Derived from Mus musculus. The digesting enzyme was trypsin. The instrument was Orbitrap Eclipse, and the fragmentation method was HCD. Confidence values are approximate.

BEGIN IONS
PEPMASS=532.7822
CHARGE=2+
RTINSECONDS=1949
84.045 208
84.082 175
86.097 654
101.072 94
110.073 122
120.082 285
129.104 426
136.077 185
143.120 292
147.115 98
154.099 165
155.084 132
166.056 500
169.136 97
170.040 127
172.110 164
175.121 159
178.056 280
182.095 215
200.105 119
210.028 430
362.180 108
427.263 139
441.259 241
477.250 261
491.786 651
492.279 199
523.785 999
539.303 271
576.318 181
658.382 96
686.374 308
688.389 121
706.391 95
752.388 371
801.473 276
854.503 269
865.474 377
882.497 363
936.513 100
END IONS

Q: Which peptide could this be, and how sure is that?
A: QALSRFPVM[Oxidation]
Confidence in the match: 99%

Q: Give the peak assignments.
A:
ion	m/z
Q-NH3 immonium	84.045
L/I immonium	86.097
a_1	101.072
F immonium	120.082
y_1	166.056
a_2	172.110
b_2-H2O	182.095
b_2	200.105
y_3	362.180
b_8-H2O++	441.259
prec-H2O++	523.785
b_5-NH3	539.303
b_6-NH3	686.374
y_6-CH4SO	688.389
y_6	752.388
y_7-CH4SO	801.473
y_7	865.474
b_8-NH3	882.497
y_8	936.513

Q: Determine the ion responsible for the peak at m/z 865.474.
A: The identity of the m/z 865.474 peak is y_7: the last 7 residues (LSRFPVM), charge 1+.

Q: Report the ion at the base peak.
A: Assignment for m/z 523.785: prec-H2O++, i.e. the whole peptide after loss of water.

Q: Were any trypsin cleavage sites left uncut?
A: missed=1; after R5.

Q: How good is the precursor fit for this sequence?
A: Computed m/z 532.7815, giving +1.3 ppm error.